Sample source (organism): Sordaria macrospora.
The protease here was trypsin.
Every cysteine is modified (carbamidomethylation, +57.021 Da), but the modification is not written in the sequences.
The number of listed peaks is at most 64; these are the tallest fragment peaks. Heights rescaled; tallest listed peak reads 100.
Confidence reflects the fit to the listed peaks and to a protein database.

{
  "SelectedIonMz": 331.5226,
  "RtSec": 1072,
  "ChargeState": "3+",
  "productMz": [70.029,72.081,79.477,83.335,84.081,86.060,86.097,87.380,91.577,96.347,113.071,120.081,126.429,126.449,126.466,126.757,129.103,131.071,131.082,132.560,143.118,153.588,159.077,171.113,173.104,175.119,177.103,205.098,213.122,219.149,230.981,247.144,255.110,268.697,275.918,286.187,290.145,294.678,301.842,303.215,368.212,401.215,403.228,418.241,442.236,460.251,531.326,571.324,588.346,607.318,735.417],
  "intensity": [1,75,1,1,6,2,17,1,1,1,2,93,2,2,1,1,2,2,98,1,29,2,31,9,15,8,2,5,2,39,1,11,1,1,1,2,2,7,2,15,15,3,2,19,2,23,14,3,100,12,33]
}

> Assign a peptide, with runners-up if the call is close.
#1 SAVFGIDRK - confident, 99%

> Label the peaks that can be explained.
- imm(V), 72.081
- imm(K-NH3), 84.081
- imm(L/I), 86.097
- imm(F), 120.081
- y1-H2O, 129.103
- a2, 131.082
- internal AV-CO, 143.118
- b2, 159.077
- internal AV, 171.113
- internal FG-CO, 177.103
- internal FG, 205.098
- internal VF-CO, 219.149
- internal VF, 247.144
- y2-NH3, 286.187
- y5++, 294.678
- y2, 303.215
- y6++, 368.212
- y3-NH3, 401.215
- y3, 418.241
- y4, 531.326
- y5-NH3, 571.324
- y5, 588.346
- y6, 735.417

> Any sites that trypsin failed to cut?
The sequence shows 1: after R8.